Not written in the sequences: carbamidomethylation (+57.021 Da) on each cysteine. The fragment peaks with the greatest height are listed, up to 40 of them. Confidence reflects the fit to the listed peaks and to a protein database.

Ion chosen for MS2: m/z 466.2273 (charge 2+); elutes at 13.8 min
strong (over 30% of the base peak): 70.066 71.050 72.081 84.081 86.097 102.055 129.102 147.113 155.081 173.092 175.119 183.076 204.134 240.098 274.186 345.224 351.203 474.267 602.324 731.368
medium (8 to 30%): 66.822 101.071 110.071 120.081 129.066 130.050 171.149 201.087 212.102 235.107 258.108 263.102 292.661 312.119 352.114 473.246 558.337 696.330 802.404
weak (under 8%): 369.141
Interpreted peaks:
72.081,immonium V
101.071,immonium Q
102.055,a1
173.092,a2
175.119,y1
183.076,b2-18
201.087,b2
240.098,EQ-18 internal
258.108,EQ internal
274.186,y2
292.661,y5-18^2+
312.119,b3-18
345.224,y3
474.267,y4
602.324,y5
731.368,y6
802.404,y7
Putative IDs:
1. EAEQEAVR: near certain, 99%
Modifications: none
Molecular formula: C37H62N12O16
Monoisotopic mass: 930.4407 Da
Error: -0.7 ppm
Matched intensity: 51%
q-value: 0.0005
Source protein: Plectin (PLEC, A0A8I3N0L9)
Taxon: Canis lupus
Precursor neutral mass: 930.440 Da
Order not shown by the fragments: none

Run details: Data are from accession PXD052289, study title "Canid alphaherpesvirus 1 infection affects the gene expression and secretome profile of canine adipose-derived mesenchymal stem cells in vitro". Biological source: Canis lupus familiaris. Conditioned DMEM low glucose collected 48 h after infection (MOI 0.5) or mock; DTT/iodoacetamide, TCA/deoxycholate precipitation, trypsin digestion; EASY-nLC 1200 2 h gradient, Q Exactive Plus DDA top12; spectral counting. Digestion protease: trypsin. The mass spectrometer used for acquisition was Q Exactive Plus.